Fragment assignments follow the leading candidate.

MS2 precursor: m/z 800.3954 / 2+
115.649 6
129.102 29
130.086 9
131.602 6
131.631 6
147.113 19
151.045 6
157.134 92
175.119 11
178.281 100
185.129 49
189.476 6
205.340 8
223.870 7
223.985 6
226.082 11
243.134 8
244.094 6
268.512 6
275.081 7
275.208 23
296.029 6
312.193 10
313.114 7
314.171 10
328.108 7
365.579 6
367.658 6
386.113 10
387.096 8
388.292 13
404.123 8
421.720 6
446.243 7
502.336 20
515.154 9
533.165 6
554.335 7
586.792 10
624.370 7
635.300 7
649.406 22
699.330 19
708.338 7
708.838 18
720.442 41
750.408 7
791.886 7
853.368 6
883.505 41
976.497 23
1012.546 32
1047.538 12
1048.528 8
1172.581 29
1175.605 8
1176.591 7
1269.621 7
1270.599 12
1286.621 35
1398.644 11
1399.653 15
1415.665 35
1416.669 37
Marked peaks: 129.10 y1-H2O; 130.09 y1-NH3; 147.11 y1; 157.13 a2; 185.13 b2; 226.08 internal EN-H2O; 243.13 internal IE; 244.09 internal EN; 275.08 internal NC[+57.0215]; 275.21 y2; 314.17 b3; 386.11 internal ENC[+57.0215]-H2O; 388.29 y3; 404.12 internal ENC[+57.0215]; 446.24 internal AFNL; 502.34 y4; 533.17 internal ENC[+57.0215]E; 586.79 y9²⁺; 635.30 y10-NH3²⁺; 649.41 y5; 699.33 y11-H2O²⁺; 708.34 y11²⁺; 720.44 y6; 791.89 parent-NH3²⁺; 883.51 y7; 1012.55 y8; 1172.58 y9; 1286.62 y10; 1398.64 y11-NH3; 1399.65 y11-NH3 13C; 1415.67 y11; 1416.67 y11 13C
Best match: AIENC[+57.0215]EYAFNLKK
Chance of being right: 0.99
Formula: C71H110N18O22S
Theoretical neutral mass: 1598.7763 Da
Mass error: -0.0 ppm
Share of listed intensity explained: 66%
Backbone bonds with an ion: 11 of 12
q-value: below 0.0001
Precursor neutral mass: 1598.776 Da
Stretches of unproven order: A1-I2

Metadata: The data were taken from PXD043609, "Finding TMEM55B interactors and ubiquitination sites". The sample analysed here came from Homo sapiens. Experimental condition: strain: U2OS; material: cells; genotype: overexpression of TMEM55B-GFP; extract: GFP immunoprecipitation, gel bands. Enzyme used for proteolysis: trypsin. Acquired on Orbitrap Fusion Lumos with HCD.